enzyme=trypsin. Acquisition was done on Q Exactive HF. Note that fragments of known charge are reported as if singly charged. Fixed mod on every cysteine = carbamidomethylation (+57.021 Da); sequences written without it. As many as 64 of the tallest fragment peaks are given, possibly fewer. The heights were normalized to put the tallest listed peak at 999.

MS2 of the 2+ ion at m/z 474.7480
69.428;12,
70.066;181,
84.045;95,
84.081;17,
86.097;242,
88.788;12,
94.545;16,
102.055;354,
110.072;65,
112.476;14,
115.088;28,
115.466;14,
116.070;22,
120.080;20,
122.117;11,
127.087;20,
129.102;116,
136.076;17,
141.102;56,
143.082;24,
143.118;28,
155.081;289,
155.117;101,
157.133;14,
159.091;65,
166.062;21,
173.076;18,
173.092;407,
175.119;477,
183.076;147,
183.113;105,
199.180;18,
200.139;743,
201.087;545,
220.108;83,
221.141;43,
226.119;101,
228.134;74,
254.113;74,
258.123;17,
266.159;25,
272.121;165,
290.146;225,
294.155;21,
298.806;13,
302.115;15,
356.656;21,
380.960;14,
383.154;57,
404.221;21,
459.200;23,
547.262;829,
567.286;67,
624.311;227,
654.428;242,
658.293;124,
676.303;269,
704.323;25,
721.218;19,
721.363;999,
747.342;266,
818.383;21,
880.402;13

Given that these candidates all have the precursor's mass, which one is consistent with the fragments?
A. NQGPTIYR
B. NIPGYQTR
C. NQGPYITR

Answer: B
Matched b and y ions stand at 1 for A, 6 for B and 1 for C.

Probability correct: 0.95
Fragment matches:
- P immonium, 70.066
- Q-NH3 immonium, 84.045
- L/I immonium, 86.097
- Y immonium, 136.076
- y1, 175.119
- a2, 200.139
- b2, 228.134
- y3, 404.221
- y4, 567.286
- y5, 624.311
- y6, 721.363